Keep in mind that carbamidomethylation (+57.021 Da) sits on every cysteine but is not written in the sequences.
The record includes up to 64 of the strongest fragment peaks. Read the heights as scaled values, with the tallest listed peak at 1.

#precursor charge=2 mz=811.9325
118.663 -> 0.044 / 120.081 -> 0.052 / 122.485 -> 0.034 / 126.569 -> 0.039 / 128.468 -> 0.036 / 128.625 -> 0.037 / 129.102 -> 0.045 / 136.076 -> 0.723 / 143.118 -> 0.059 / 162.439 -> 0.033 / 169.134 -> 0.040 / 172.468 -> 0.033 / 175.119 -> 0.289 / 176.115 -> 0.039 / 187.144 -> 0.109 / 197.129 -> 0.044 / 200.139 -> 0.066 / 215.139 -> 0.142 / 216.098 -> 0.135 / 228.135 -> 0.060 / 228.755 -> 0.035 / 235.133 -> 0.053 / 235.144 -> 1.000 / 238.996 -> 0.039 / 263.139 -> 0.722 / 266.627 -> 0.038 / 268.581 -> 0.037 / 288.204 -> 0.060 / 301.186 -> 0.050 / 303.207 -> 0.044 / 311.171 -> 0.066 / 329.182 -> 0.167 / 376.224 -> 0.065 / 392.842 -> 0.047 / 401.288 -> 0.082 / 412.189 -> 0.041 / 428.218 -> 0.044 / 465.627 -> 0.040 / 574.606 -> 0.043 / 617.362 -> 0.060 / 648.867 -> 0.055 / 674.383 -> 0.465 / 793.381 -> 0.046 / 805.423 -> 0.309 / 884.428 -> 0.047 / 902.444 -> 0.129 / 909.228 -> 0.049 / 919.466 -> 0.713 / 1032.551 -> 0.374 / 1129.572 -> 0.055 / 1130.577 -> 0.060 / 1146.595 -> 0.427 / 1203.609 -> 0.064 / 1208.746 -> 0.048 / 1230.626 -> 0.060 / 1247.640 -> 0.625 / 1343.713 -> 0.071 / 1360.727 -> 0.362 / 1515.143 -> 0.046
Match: YVLTNLNMGSELLR
Chance of being right: 99%
Other contenders: -
Mods: none
Matched intensity: 84%
Bond coverage: 11 of 13
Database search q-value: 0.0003
Order taken from the database: Y1-V2, S10-E11
Annotation:
175.119: y1
288.204: y2
401.288: y3
617.362: y5
674.383: y6
805.423: y7
919.466: y8
1032.551: y9
1146.595: y10
1247.640: y11
1360.727: y12
263.139: b2
376.224: b3
902.444: y8-NH3
1129.572: y10-NH3
1230.626: y11-NH3
235.144: a2
187.144: LT-CO internal
197.129: LT-H2O internal
200.139: NL-CO internal
215.139: LT internal
216.098: TN internal
228.135: NL internal
311.171: LTN-H2O internal
329.182: LTN internal
136.076: imm(Y)
1130.577: y10-NH3 iso1

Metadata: enzyme=trypsin. The measurements were made on Q Exactive.